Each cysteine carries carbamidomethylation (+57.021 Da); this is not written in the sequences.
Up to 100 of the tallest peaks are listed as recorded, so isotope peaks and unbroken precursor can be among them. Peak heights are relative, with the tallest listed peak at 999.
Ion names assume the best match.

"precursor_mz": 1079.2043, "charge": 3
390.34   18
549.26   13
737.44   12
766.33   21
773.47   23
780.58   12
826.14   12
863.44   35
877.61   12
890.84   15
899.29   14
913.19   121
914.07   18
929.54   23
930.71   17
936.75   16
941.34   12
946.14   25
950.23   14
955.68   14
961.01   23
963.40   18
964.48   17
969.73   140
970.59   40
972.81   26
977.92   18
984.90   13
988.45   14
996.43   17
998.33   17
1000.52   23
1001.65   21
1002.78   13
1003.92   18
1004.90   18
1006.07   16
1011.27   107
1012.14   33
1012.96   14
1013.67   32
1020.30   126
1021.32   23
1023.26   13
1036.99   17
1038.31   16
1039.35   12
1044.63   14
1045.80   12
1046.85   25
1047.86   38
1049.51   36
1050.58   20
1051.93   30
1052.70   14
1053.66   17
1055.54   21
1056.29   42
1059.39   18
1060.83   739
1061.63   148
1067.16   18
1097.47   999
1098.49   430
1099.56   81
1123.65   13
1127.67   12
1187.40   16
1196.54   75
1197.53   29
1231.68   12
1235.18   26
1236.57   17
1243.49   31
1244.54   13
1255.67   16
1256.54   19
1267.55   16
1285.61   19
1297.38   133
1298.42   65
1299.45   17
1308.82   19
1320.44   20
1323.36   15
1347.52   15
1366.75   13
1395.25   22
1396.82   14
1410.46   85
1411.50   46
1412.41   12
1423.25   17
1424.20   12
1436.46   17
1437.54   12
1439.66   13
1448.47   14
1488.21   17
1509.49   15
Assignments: 766.33 = y6, 773.47 = b7, 863.44 = b16(2+), 913.19 = b17(2+), 929.54 = y7, 930.71 = y7+i, 969.73 = b18(2+), 1000.52 = y8, 1011.27 = b19-H2O(2+), 1020.30 = b19(2+), 1049.51 = b9, 1050.58 = b9+i, 1060.83 = b20-H2O(2+), 1097.47 = y9, 1098.49 = y9+i, 1196.54 = y10, 1197.53 = y10+i, 1235.18 = b23(2+), 1243.49 = b11, 1244.54 = b11+i, 1297.38 = y11, 1298.42 = y11+i, 1410.46 = y12, 1411.50 = y12+i
Best hit: MKEIAEAYLGHPVTNAVITVPAYFNDSQR picked at isotope +1 (confidence 65%); or MKEIAEAYLGHPVTN[Deamidated]AVITVPAYFNDSQR (confidence 10%)
Deamidation and a 13C precursor both add about 1 Da.
Observed mass: 3234.591 Da (M+1 peak)

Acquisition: Sampled organism(s): Rattus norvegicus. Sample conditions: strain: Brown Norway; material: retina. The sample was digested using trypsin. Instrument of acquisition: LTQ Orbitrap Velos. MS2 resolution: low (0.5 m/z tolerance).